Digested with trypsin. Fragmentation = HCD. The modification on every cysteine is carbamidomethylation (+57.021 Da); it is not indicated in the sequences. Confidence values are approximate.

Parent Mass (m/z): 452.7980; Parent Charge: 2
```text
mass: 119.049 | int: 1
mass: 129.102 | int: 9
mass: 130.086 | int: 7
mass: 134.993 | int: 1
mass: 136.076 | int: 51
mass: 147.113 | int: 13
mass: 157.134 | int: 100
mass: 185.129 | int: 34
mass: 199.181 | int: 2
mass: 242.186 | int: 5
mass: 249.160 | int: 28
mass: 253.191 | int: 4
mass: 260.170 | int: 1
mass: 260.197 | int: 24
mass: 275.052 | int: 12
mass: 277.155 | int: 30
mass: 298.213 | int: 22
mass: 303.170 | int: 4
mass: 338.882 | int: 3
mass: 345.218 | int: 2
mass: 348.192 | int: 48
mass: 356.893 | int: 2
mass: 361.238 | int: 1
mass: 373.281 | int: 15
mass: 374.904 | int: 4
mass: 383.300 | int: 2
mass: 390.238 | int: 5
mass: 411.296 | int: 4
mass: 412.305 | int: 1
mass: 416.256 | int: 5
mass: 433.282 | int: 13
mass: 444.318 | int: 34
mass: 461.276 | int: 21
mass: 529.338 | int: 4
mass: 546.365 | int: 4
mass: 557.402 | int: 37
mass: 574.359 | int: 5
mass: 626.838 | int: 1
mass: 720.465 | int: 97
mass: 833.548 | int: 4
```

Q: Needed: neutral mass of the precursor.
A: (m/z − 1.00728) × 2 = 903.581 Da.

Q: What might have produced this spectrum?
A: ALYLALLK
How sure: firm, 99%

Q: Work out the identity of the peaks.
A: a2 157.13, y6 720.47, Imm-Y 136.08, b3 348.19, y5 557.40, b2 185.13, y4 444.32, internal LY 277.16, internal LY-CO 249.16, y2 260.20, internal LAL 298.21, b4 461.28, y3 373.28, y1 147.11, a4 433.28, y1-H2O 129.10, y1-NH3 130.09, internal LYL 390.24, y2-H2O 242.19, y7 833.55, internal LALL 411.30

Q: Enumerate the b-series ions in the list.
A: b2, b3 and b4.

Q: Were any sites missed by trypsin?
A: Count: 0.

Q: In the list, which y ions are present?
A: y1, y2, y3, y4, y5, y6 and y7.